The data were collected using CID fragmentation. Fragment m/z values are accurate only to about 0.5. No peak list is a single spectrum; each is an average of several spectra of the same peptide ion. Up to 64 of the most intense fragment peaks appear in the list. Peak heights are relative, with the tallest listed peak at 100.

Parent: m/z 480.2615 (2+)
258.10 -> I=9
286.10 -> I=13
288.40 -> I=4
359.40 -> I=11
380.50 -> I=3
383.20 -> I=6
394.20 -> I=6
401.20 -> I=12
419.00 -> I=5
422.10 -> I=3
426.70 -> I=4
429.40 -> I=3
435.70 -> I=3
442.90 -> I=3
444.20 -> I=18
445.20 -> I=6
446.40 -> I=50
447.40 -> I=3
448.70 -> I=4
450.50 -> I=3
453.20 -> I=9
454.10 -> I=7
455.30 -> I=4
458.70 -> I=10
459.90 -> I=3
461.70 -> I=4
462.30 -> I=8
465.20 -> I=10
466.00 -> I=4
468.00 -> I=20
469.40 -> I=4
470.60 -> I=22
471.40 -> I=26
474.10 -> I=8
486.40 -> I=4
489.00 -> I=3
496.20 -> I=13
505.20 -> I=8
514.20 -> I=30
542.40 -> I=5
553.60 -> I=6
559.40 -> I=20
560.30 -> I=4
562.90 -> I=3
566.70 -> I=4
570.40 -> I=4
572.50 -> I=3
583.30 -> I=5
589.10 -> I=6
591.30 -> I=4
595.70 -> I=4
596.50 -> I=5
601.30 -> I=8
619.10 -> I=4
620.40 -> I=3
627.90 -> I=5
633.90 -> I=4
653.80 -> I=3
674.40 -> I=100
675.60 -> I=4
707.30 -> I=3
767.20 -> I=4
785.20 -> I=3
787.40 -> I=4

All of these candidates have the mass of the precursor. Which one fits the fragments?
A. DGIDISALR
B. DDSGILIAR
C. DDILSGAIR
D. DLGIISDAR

Answer: A
Totals of matched b and y ions: 12 for A, 3 for B, 4 for C and 4 for D.

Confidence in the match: very strong
Annotation: 258.10 -> a3 | 286.10 -> b3 | 359.40 -> y3 | 383.20 -> b4-H2O | 401.20 -> b4 | 446.40 -> y4 | 447.40 -> y4 13C | 471.40 -> precursor-H2O²⁺ | 496.20 -> b5-H2O | 514.20 -> b5 | 542.40 -> y5-NH3 | 559.40 -> y5 | 560.30 -> y5 13C | 583.30 -> b6-H2O | 601.30 -> b6 | 674.40 -> y6 | 675.60 -> y6 13C | 787.40 -> y7